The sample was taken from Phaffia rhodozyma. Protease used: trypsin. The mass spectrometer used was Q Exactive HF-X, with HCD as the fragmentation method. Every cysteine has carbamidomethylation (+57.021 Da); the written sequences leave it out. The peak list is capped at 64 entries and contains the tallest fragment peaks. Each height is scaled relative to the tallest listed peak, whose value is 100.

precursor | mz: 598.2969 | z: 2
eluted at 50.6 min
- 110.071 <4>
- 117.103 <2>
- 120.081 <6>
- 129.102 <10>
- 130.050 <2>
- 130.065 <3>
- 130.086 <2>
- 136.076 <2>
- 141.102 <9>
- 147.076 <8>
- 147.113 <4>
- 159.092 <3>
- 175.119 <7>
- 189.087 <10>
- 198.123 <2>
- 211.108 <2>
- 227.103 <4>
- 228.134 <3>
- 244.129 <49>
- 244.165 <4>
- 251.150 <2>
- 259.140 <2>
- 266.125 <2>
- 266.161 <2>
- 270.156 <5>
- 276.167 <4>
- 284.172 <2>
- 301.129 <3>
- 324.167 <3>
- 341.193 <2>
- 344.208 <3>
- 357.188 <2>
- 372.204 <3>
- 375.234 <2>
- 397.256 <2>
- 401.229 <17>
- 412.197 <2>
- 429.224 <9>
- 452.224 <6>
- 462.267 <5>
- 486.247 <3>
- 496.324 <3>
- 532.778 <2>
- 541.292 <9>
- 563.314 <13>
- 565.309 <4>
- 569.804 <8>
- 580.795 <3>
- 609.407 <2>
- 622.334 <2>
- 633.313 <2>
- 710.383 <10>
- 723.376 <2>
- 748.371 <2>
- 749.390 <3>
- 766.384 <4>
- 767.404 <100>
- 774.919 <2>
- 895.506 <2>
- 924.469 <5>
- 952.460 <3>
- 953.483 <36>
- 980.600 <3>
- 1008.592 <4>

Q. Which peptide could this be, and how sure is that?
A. SVHQIGSGWPQ [confident, 99%]

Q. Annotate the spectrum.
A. imm. H at 110.071; y1-NH3 at 130.050; y1 at 147.076; imm. W at 159.092; y2-NH3 at 227.103; y2 at 244.129; b3 at 324.167; y3-H2O at 412.197; b4 at 452.224; b5 at 565.309; b6 at 622.334; b8-H2O at 748.371; b8 at 766.384; a9 at 924.469; b9 at 952.460